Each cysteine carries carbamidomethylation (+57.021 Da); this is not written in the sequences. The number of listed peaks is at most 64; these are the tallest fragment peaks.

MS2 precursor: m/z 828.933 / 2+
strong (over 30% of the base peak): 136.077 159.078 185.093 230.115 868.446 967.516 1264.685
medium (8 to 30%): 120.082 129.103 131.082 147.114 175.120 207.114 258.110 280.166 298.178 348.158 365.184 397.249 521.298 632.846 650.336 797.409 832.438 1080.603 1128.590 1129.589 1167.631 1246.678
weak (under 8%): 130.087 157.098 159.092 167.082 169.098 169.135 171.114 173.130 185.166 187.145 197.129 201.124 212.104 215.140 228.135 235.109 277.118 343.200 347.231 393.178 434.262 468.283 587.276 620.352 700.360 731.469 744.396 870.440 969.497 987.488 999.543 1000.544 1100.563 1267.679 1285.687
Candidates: {"SAAYPSIVAFESSSLK": 0.99}
Modifications: none
Elemental formula: C75H117N17O25
Matched intensity: 82%
Bond coverage: 13 of 15
Neutral mass: 1655.851 Da
Residues whose order the peaks leave open: S1-A2, S14-L15
Annotation:
immonium F: 120.08
y1-H2O: 129.10
y1-NH3: 130.09
a2: 131.08
immonium Y: 136.08
y1: 147.11
int(PS-CO): 157.10
b2: 159.08
int(PS-H2O): 167.08
int(VA): 171.11
int(SI-CO): 173.13
int(PS): 185.09
int(SI): 201.12
int(AY-CO): 207.11
b3-H2O: 212.10
b3: 230.12
int(AY): 235.11
int(FE): 277.12
int(PSI-H2O): 280.17
int(PSI): 298.18
y3: 347.23
int(YPS): 348.16
a4: 365.18
b4: 393.18
int(PSIV): 397.25
y4: 434.26
int(PSIVA): 468.28
y5: 521.30
y12²⁺: 632.85
y6: 650.34
y7: 797.41
y8: 868.45
y9: 967.52
y10: 1080.60
y11: 1167.63
y12-H2O: 1246.68
y12: 1264.69

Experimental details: The sample comes from Arabidopsis thaliana. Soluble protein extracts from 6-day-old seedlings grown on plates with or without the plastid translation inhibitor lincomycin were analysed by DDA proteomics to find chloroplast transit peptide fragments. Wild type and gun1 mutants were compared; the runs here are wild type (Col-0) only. Soluble proteins from ground 6 DAS seedlings in HEPES buffer, short SDS-PAGE, in-gel trypsin digestion; nanoLC on a 40 cm C18 column, 60 min gradient, Q Exactive HF DDA (top 30). The sample: strain: Col-0; genotype: wild type; material: seedlings (cotyledons); treatment: lincomycin; time: 6 days after sowing; extract: soluble protein fraction. Proteins were cut into peptides with trypsin.